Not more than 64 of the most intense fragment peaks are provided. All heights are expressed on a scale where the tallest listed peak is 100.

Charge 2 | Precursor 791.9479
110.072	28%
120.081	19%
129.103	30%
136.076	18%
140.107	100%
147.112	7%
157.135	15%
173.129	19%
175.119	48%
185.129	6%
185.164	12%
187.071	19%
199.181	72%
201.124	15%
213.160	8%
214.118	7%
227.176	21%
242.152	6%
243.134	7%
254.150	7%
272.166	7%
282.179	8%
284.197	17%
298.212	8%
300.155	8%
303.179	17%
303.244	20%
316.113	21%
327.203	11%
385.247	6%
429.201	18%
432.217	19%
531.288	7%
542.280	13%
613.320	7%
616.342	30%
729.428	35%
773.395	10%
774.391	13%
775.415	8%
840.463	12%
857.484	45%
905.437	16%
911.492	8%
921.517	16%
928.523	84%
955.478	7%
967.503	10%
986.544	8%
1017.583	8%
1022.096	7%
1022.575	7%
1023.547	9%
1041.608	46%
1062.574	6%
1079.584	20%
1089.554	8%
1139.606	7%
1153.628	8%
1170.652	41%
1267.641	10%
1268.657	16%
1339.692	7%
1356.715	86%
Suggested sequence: LIGEELAQLK(+56.03)EQR
Confidence in the match: 90%
Mods: propionylation on K10
Chemical formula: C69H119N19O23
Theoretical neutral mass: 1581.8726 Da
Explained intensity: 58%
Backbone bonds with an ion: 11 of 12
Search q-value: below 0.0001
Protein: Ataxin-3 (ATXN3, P54252)
Position in protein: 191-203
Neutral mass: 1581.881 Da
Residues whose order the peaks leave open: none
Fragment annotation: 157.135 [int LA-CO], 175.119 [y1], 185.129 [int LA], 187.071 [int GE], 199.181 [a2], 227.176 [b2], 242.152 [int QL], 243.134 [int EL], 284.197 [b3], 298.212 [int LK(+56.03)], 300.155 [int IGE], 303.179 [y2], 316.113 [int GEE], 429.201 [int IGEE], 432.217 [y3], 542.280 [b5], 616.342 [y4], 729.428 [y5], 840.463 [y6-NH3], 857.484 [y6], 911.492 [y7-NH3], 928.523 [y7], 1041.608 [y8], 1153.628 [y9-NH3], 1170.652 [y9], 1339.692 [y11-NH3], 1356.715 [y11]

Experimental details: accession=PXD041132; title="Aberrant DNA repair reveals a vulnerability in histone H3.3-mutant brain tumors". Organism of origin: Homo sapiens. The digestion used trypsin. Instrument: Q Exactive HF (fragmentation by HCD).